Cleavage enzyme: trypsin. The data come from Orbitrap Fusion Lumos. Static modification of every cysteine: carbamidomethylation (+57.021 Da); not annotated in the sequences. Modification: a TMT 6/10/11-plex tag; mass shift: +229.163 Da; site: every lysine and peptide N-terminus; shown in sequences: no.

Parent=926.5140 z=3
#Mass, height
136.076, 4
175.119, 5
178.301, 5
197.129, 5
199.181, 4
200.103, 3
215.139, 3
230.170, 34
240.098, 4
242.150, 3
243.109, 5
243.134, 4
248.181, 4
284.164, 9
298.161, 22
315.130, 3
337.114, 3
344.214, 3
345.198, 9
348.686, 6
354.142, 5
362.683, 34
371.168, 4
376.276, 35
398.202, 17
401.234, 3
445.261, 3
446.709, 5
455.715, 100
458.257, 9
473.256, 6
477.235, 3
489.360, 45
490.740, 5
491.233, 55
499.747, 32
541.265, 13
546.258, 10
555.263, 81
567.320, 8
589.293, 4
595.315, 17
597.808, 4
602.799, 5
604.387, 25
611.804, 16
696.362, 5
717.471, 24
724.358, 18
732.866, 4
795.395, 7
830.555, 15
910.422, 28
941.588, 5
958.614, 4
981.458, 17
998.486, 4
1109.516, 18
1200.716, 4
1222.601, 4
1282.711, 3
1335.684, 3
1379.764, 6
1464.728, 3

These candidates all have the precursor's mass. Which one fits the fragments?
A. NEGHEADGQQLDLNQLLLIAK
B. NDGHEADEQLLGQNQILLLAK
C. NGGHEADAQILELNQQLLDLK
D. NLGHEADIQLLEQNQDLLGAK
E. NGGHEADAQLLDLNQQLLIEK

NGGHEADAQILELNQQLLDLK, option C. A count of matched b and y ions gives 3 for A, 2 for B, 27 for C, 2 for D and 19 for E.

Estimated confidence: confident, 99%
Ions assigned: y1 at 376.28 | y2 at 489.36 | y3 at 604.39 | y4 at 717.47 | y5 at 830.56 | y6 at 958.61 | y8 at 1200.72 | b1 at 344.21 | b2 at 401.23 | b3 at 458.26 | b4 at 595.32 | b4++ at 298.16 | b5 at 724.36 | b5++ at 362.68 | b6 at 795.40 | b6++ at 398.20 | b7 at 910.42 | b7++ at 455.72 | b8 at 981.46 | b8++ at 491.23 | b9 at 1109.52 | b9++ at 555.26 | b10 at 1222.60 | b10++ at 611.80 | b11 at 1335.68 | b12 at 1464.73 | b12++ at 732.87 | y6-NH3 at 941.59 | b7-H2O++ at 446.71 | b9-H2O++ at 546.26 | b10-H2O++ at 602.80 | a4 at 567.32 | a5 at 696.36 | internal AQ at 200.10 | internal LE-CO at 215.14 | internal QI at 242.15 | internal NQ at 243.11 | internal LE at 243.13 | internal DAQ at 315.13 | internal NQQ at 371.17 | tag ion at 230.17